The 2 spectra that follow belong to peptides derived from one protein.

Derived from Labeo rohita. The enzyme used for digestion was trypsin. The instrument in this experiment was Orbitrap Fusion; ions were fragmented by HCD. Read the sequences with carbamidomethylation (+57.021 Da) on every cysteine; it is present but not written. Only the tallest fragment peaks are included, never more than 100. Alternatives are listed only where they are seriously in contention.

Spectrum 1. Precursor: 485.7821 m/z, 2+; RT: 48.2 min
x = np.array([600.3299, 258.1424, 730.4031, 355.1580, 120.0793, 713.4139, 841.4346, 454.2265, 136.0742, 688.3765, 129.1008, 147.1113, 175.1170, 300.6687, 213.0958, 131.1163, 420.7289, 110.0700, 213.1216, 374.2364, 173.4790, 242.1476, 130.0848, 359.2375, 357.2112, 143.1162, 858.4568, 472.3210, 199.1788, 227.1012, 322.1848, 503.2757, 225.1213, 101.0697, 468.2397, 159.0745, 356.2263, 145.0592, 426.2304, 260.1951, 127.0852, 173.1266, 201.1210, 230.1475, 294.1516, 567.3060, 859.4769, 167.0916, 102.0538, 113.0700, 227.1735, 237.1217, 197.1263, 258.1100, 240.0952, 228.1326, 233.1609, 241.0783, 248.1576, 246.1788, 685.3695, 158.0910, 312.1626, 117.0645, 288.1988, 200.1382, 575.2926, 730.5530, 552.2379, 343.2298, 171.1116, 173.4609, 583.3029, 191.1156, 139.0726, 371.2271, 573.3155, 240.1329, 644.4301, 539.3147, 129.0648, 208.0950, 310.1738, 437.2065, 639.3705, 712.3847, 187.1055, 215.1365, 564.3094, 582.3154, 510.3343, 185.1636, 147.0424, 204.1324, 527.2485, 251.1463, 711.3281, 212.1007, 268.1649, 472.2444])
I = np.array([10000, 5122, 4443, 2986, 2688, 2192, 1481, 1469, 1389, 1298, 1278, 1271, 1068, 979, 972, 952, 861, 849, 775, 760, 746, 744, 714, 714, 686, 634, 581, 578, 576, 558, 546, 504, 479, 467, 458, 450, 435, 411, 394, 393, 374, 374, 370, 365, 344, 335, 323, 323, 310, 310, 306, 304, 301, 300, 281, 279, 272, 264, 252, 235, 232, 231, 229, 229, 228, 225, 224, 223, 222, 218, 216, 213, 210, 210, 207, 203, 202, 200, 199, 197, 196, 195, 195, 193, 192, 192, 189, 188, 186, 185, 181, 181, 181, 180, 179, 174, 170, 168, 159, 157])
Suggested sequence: SGLLPEQVK
ID confidence: 99%
Other candidates: n/a
Assignments: 600.3299 (y5) | 258.1424 (b3) | 355.1580 (int PEQ) | 713.4139 (y6) | 454.2265 (int PEQV) | 129.1008 (y1-H2O) | 147.1113 (y1) | 300.6687 (y5++) | 374.2364 (y3) | 130.0848 (y1-NH3) | 357.2112 (y6++) | 503.2757 (y4) | 101.0697 (imm(Q)) | 468.2397 (int LPEQ) | 356.2263 (y3-H2O) | 145.0592 (b2) | 230.1475 (a3) | 102.0538 (imm(E)) | 246.1788 (y2) | 117.0645 (a2) | 343.2298 (a4) | 583.3029 (y5-NH3) | 371.2271 (b4) | 240.1329 (b3-H2O) | 582.3154 (y5-H2O)
Probable co-eluting peptide: LQEEIALR (2+), giving 175.1170 (y1) | 242.1476 (b2) | 288.1988 (y2) | 359.2375 (y3) | 472.3210 (y4) | 730.4031 (y6) | 858.4568 (y7)

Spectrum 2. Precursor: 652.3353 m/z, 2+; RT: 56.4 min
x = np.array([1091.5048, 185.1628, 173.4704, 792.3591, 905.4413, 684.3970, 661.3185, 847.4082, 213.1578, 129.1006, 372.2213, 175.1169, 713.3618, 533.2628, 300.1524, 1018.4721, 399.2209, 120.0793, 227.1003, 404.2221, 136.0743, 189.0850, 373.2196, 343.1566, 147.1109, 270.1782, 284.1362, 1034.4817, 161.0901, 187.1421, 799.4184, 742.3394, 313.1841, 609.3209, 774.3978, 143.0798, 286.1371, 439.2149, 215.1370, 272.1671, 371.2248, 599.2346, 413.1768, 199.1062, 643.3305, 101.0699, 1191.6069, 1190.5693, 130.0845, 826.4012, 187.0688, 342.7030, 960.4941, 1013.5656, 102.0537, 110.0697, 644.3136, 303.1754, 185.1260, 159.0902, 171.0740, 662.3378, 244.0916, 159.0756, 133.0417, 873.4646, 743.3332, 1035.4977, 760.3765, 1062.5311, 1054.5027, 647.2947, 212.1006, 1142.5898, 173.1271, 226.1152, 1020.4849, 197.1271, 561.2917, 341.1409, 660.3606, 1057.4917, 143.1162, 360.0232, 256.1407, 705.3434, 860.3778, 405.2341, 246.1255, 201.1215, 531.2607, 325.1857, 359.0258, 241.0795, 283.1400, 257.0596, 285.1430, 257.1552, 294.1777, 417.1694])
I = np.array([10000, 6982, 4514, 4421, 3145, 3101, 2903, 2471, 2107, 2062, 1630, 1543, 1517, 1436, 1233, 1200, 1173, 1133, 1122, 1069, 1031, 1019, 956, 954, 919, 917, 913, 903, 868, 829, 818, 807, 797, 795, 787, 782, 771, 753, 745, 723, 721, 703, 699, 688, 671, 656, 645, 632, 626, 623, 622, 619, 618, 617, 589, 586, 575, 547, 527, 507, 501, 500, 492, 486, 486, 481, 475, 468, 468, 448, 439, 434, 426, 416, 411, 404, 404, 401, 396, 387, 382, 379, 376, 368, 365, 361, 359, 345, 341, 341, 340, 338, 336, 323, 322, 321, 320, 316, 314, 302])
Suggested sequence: LVGELMQETGAR
ID confidence: 99%
Other candidates: n/a
Assignments: 1091.5048 (y10) | 185.1628 (a2) | 792.3591 (y7) | 905.4413 (y8) | 661.3185 (y6) | 213.1578 (b2) | 175.1169 (y1) | 533.2628 (y5) | 300.1524 (int GEL) | 399.2209 (b4) | 404.2221 (y4) | 270.1782 (b3) | 1034.4817 (y9) | 286.1371 (int VGE) | 371.2248 (a4) | 643.3305 (precursor-H2O++) | 101.0699 (imm(Q)) | 1190.5693 (y11) | 102.0537 (imm(E)) | 303.1754 (y3)

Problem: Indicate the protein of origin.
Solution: Vigilin (ROHU_033990, A0A498LCI4).

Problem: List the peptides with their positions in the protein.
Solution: SGLLPEQVK (52-60), LVGELMQETGAR (281-292).

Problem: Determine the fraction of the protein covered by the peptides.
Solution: A total of 21 of 1196 residues (2%).